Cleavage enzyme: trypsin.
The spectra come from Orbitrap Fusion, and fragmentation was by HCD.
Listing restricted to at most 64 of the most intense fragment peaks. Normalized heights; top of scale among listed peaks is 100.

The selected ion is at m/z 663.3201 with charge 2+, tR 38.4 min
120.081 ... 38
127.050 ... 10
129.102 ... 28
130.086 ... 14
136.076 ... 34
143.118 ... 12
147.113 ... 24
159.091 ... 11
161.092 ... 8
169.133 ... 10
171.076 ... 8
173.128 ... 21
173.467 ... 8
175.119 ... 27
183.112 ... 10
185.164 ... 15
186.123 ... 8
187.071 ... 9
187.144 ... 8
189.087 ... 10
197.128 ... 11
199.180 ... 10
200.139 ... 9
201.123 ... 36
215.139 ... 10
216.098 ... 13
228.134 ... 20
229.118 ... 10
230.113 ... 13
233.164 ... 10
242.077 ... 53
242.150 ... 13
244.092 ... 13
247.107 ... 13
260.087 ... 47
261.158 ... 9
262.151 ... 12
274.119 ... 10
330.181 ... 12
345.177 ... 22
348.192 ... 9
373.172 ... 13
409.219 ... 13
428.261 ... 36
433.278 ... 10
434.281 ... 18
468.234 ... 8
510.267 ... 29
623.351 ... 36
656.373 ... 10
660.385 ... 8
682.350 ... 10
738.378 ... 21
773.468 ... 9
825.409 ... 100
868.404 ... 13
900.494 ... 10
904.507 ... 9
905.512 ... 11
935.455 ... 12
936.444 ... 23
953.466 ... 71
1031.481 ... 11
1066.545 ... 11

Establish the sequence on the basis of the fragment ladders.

With a charge of 2+, the precursor at m/z 663.3201 amounts to 1324.626 Da as a neutral molecule.

y-ion ladder, read starting at the C-terminus, from H2O plus a proton (19.018):
y1 175.119: +156.101 = R
y2 262.151: +87.032 = S
y3 409.219: +147.068 = F
y4 510.267: +101.048 = T
y5 623.351: +113.084 = L/I
y6 738.378: +115.027 = D
y7 825.409: +87.031 = S
y8 953.466: +128.057 = Q
y9 1066.545: +113.079 = L/I
Mass difference, last y ion to MH+: 259.09 = tentatively C(+57.02) + V, or M + Q, order unknown

b ladder as read from the N-terminus, with a proton (1.007) as the base:
b 260.087: +259.080 = tentatively C(+57.02) + V, or M + Q, order unknown
b 373.172: +113.085 = L/I

Sequence with mass gaps: [gap 259.080]LQSDLTFSR. Any L could be I.

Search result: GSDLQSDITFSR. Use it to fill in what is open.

- GSD: calculated 259.080, observed 259.080
Calculated mass 1324.626 Da; observed 1324.626 Da.

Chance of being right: 99%
Fragment matches: imm F at 120.081, b2-H2O at 127.050, y1 at 175.119, internal-IT-CO at 187.144, internal-IT-H2O at 197.128, internal-DL-CO at 201.123, internal-IT at 215.139, internal-QS at 216.098, internal-DL at 229.118, b3-H2O at 242.077, internal-LQ at 242.150, b3 at 260.087, y2 at 262.151, a4 at 345.177, b4 at 373.172, y3 at 409.219, y8-H2O^2 at 468.234, y4 at 510.267, y5 at 623.351, y6 at 738.378, y7 at 825.409, y8-H2O at 935.455, y8-NH3 at 936.444, y8 at 953.466, y9 at 1066.545